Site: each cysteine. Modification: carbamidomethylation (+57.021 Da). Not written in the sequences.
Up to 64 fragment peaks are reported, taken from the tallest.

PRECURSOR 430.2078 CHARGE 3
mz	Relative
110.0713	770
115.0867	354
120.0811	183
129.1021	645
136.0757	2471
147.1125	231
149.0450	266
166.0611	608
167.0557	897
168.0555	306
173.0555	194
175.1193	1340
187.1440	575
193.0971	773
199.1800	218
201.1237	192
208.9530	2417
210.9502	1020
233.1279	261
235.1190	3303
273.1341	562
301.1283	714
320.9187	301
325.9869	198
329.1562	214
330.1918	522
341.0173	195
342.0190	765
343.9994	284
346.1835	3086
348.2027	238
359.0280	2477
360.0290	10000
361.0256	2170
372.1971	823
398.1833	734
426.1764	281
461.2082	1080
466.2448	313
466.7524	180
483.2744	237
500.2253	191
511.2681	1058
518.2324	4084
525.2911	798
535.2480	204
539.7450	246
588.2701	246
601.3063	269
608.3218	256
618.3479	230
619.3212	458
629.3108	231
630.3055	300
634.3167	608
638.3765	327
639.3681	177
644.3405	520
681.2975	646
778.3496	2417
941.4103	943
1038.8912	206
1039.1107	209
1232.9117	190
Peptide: LPHYPYGDGNR
Probability correct: 99%
Mods: none | Monoisotopic mass: 1287.5996 Da | Precursor error: +1.5 ppm | Species: Homo sapiens
Labelled peaks:
  110.0713 imm. H
  136.0757 imm. Y
  175.1193 y1
  329.1562 y3-NH3
  330.1918 b3-H2O
  346.1835 y3
  348.2027 b3
  398.1833 internal-PHY
  461.2082 y4
  483.2744 a4
  500.2253 y5-H2O
  511.2681 b4
  518.2324 y5
  539.7450 y9^2
  588.2701 y10^2
  608.3218 b5
  681.2975 y6
  778.3496 y7
  941.4103 y8

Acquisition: Source species: Homo sapiens. Which fragmentation method? HCD.